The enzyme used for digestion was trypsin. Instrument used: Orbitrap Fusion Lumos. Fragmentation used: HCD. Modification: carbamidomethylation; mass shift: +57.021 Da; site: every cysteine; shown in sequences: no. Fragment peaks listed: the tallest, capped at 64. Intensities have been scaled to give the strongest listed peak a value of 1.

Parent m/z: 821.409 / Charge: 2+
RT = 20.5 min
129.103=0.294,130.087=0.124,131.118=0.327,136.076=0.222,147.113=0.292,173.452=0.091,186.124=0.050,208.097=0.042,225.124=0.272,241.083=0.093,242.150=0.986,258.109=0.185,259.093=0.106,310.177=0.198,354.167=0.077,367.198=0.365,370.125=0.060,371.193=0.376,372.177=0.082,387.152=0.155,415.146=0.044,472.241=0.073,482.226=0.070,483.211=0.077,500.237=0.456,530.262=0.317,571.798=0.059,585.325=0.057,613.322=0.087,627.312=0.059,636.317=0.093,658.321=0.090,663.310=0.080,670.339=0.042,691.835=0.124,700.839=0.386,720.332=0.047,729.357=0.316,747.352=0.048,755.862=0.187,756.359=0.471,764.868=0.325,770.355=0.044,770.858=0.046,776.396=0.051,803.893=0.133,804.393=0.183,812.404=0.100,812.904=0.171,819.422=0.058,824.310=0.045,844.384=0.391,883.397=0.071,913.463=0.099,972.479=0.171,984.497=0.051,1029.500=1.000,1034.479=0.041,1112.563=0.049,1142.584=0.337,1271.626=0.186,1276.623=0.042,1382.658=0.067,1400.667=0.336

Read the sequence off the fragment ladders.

Precursor: m/z 821.409; charge: 2+; neutral mass: 1640.803 Da.

y-ion ladder, read starting at the C-terminus, from H2O plus a proton (19.018):
y1 147.113: +128.095 = K
y2 310.177: +163.064 = Y
y3 367.198: +57.021 = G
y4 530.262: +163.064 = Y
y5 658.321: +128.059 = Q
y6 729.357: +71.036 = A
y7 844.384: +115.027 = D
y8 972.479: +128.095 = K
y9 1029.500: +57.021 = G
y10 1142.584: +113.084 = L/I
y11 1271.626: +129.042 = E
y12 1400.667: +129.041 = E
Step from the final y ion to the whole peptide (MH+): 241.14 = a gap, perhaps L/I + Q

b-ion series, N-terminus onward, starting at 1.007 (a proton):
b2 242.150: +241.143 = a gap, perhaps L/I + Q
b3 371.193: +129.043 = E
b4 500.237: +129.044 = E
b5 613.322: +113.085 = L/I
b6 670.339: +57.017 = G
b8 913.463: +243.124 = a gap, perhaps D + K, or R + S
b9 984.497: +71.034 = A
b10 1112.563: +128.066 = Q

What the steps support is {241.143}EELGKDAQYGYK; they leave the rest open. Mass does not tell L from I, so L stands for either.

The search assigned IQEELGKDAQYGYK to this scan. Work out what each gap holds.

- IQ: calculated 241.143, observed 241.143
Total: 1640.805 Da calculated, 1640.803 Da from the precursor.

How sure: firm
Marked peaks: 147.113 y1 | 310.177 y2 | 367.198 y3 | 530.262 y4 | 658.321 y5 | 729.357 y6 | 844.384 y7 | 972.479 y8 | 1029.500 y9 | 1142.584 y10 | 571.798 y10(2+) | 1271.626 y11 | 636.317 y11(2+) | 1400.667 y12 | 700.839 y12(2+) | 764.868 y13(2+) | 242.150 b2 | 371.193 b3 | 500.237 b4 | 613.322 b5 | 670.339 b6 | 913.463 b8 | 984.497 b9 | 1112.563 b10 | 129.103 y1-H2O | 130.087 y1-NH3 | 627.312 y11-H2O(2+) | 1382.658 y12-H2O | 691.835 y12-H2O(2+) | 755.862 y13-H2O(2+) | 756.359 y13-NH3(2+) | 225.124 b2-NH3 | 354.167 b3-NH3 | 482.226 b4-H2O | 483.211 b4-NH3 | 472.241 a4 | 585.325 a5 | 812.404 precursor-H2O(2+) | 812.904 precursor-NH3(2+) | 186.124 GK internal | 241.083 EE-H2O internal | 258.109 QE internal | 259.093 EE internal | 372.177 EEL internal | 387.152 QEE internal | 136.076 imm(Y)